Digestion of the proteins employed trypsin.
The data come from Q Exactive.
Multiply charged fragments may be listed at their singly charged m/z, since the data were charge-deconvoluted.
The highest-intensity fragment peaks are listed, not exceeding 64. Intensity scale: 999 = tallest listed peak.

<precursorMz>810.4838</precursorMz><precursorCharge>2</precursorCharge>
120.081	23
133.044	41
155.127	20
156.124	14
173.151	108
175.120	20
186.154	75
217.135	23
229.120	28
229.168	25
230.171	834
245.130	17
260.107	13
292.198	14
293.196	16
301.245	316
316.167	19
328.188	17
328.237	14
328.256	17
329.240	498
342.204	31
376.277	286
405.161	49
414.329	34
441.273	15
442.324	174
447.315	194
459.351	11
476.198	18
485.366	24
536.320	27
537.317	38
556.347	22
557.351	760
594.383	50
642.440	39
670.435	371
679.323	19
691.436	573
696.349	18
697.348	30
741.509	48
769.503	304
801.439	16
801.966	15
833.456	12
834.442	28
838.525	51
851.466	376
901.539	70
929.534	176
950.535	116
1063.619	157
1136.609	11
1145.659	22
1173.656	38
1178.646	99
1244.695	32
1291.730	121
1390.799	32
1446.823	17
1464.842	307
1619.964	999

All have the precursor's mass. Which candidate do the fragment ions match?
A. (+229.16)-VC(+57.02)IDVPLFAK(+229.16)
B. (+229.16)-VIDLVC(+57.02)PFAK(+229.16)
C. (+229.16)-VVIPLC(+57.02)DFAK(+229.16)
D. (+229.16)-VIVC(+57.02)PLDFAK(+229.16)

Selected: B, (+229.16)-VIDLVC(+57.02)PFAK(+229.16).

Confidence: confident, 99%
Matched peaks:
120.08 → imm. F
133.04 → imm. C(cam)
217.14 → internal PF-28
229.12 → internal ID
230.17 → intact tag
245.13 → internal PF
260.11 → internal VC(+57.02)
301.25 → a1
316.17 → internal PFA
328.19 → internal DLV
329.24 → b1
342.20 → internal IDL
376.28 → y1
405.16 → internal C(+57.02)PF
414.33 → a2
441.27 → internal IDLV
442.32 → b2
447.32 → y2
476.20 → internal C(+57.02)PFA
557.35 → b3
594.38 → y3
642.44 → a4
670.44 → b4
691.44 → y4
741.51 → a5
769.50 → b5
801.97 → precursor-17^2
834.44 → y5-17
851.47 → y5
901.54 → a6
929.53 → b6
950.54 → y6
1063.62 → y7
1145.66 → a8
1173.66 → b8
1178.65 → y8
1244.70 → b9
1291.73 → y9
1619.96 → precursor